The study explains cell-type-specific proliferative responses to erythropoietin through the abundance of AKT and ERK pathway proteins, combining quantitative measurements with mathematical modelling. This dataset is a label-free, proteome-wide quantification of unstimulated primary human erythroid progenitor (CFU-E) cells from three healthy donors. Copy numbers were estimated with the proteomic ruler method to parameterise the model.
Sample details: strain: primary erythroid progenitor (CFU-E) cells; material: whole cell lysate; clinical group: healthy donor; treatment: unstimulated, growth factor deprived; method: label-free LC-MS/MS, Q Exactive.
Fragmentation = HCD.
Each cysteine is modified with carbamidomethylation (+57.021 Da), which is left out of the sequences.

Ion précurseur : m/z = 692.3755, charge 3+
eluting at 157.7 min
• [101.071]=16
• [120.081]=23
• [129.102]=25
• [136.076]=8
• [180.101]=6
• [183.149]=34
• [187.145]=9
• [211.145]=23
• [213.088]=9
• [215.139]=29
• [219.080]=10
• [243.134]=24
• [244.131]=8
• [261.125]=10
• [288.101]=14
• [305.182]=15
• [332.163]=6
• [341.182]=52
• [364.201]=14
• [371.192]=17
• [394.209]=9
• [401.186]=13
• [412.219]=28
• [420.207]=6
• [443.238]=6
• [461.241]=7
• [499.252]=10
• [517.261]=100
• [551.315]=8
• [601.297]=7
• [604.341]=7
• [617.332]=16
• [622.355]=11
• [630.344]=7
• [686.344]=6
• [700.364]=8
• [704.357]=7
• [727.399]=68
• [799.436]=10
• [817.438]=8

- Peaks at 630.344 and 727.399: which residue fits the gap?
  Spacing 97.055 -> proline (P), residue mass 97.053.

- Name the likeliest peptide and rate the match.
  LEQFVSILM[+15.9949]ASIPLPDKAS
Confidence in the match: 99%
Not ruled out: none in contention

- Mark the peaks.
  y5+: 517.261
y7+: 727.399
int(PDK): 341.182
int(IP-CO): 183.149
a2+: 215.139
int(PDKA): 412.219
b2+: 243.134
imm(F): 120.081
int(IP): 211.145
b3+: 371.192
b5+: 617.332
imm(Q): 101.071
y3+: 305.182
y7++: 364.201
int(PLPDKA): 622.355
int(LM[+15.9949]): 261.125
y5-H2O+: 499.252
int(M[+15.9949]A): 219.080
b7-H2O+: 799.436
int(PD): 213.088
int(PLPDK): 551.315
int(DK): 244.131
b7+: 817.438
y6+: 630.344
int(SILM[+15.9949]): 461.241
b6+: 704.357
y4+: 420.207
int(LM[+15.9949]A): 332.163
b6-H2O+: 686.344